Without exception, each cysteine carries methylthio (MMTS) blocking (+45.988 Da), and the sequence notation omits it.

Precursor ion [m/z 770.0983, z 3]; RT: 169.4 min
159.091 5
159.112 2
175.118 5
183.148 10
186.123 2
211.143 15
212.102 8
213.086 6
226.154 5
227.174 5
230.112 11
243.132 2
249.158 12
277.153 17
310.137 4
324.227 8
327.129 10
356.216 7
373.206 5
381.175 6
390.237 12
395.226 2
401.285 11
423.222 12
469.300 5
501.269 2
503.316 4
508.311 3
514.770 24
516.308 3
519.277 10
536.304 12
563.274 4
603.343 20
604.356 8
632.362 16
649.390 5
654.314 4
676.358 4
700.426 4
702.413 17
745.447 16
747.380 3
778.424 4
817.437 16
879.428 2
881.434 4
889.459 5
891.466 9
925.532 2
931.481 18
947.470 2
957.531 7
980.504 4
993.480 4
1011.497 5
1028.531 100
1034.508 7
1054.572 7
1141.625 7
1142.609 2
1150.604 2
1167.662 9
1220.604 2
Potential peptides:
1. IYLLELPDPLIPNDVSDILR	0.99
Calculated monoisotopic mass: 2307.2726 Da; Cleavages seen: 16 of 19; Protein match: Rho-GTPase-activating protein RGD2 (RGD2, P43556); Location: 563-582; Species: Saccharomyces cerevisiae; Observed mass: 2307.273 Da; Order not fixed by the main ion series: I1-Y2, P7-D8
Explained peaks: 175.118 is y1, 183.148 is internal LP-28, 211.143 is internal LP, 212.102 is internal PN, 213.086 is internal PD, 227.174 is internal LL, 243.132 is internal LE, 249.158 is a2, 277.153 is b2, 310.137 is internal PDP, 324.227 is internal PLI, 327.129 is internal PND, 356.216 is internal LLE, 390.237 is b3, 401.285 is y3, 423.222 is internal LPDP, 469.300 is internal LLEL, 503.316 is b4, 514.770 is y9^2+, 516.308 is y4, 519.277 is internal YLLE, 536.304 is internal PDPLI, 603.343 is y5, 632.362 is b5, 702.413 is y6, 745.447 is b6, 817.437 is y7, 931.481 is y8, 957.531 is b8, 1011.497 is y9-17, 1028.531 is y9, 1054.572 is b9, 1141.625 is y10, 1167.662 is b10

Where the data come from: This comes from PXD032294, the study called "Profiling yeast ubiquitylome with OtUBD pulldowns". This one is from Saccharomyces cerevisiae. Conditions of this sample: material: whole cell lysate, affinity pulldown eluate; medium: YPD; time: mid-exponential phase. The sample was digested using trypsin. Instrument | Q Exactive.